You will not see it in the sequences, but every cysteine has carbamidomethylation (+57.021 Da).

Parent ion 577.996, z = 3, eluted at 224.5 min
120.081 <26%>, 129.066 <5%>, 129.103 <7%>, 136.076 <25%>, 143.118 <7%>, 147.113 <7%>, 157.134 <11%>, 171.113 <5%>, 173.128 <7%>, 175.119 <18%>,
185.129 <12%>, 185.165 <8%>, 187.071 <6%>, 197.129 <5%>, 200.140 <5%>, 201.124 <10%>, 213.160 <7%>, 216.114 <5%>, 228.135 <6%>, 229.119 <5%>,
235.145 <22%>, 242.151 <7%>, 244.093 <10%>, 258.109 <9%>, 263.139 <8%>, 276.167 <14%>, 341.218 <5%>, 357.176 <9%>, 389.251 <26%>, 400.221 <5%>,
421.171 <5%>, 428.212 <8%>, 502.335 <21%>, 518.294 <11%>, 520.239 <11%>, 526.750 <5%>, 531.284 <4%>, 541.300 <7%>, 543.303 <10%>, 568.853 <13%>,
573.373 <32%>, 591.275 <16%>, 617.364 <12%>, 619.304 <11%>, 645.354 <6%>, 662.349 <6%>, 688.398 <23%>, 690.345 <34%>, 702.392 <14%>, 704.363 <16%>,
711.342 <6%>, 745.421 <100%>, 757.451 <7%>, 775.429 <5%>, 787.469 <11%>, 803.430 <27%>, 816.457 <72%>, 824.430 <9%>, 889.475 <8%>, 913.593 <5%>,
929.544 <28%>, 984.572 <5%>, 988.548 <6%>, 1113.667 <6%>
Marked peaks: 175.119 = y1 | 276.167 = y2 | 389.251 = y3 | 502.335 = y4 | 573.373 = y5 | 688.398 = y6 | 745.421 = y7 | 816.457 = y8 | 929.544 = y9 | 1113.667 = y11 | 263.139 = b2 | 520.239 = b5 | 619.304 = b6 | 690.345 = b7 | 803.430 = b8 | 400.221 = y8-NH3++ | 235.145 = a2 | 662.349 = a7 | 129.066 = int. AG | 143.118 = int. AV-CO | 157.134 = int. AI-CO | 171.113 = int. AV | 185.129 = int. AI | 187.071 = int. GE | 242.151 = int. AVA | 244.093 = int. AGD | 258.109 = int. GEA | 357.176 = int. GEAV | 421.171 = int. YGEA | 136.076 = immonium Y
Top hit: VYGEAVAILAGDALLTR
Probability: 99%
Formula: C78H130N20O24 | Matched intensity: 67% | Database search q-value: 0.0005 | Precursor neutral mass: 1730.966 Da | Order not shown by the fragments: V1-Y2, G3-A5

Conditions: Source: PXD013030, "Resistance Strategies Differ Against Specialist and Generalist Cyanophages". The sample: organism: Synechococcus; treatment: cyanophage infection. Peptides were generated by digestion with trypsin. Acquisition: HCD on Q Exactive.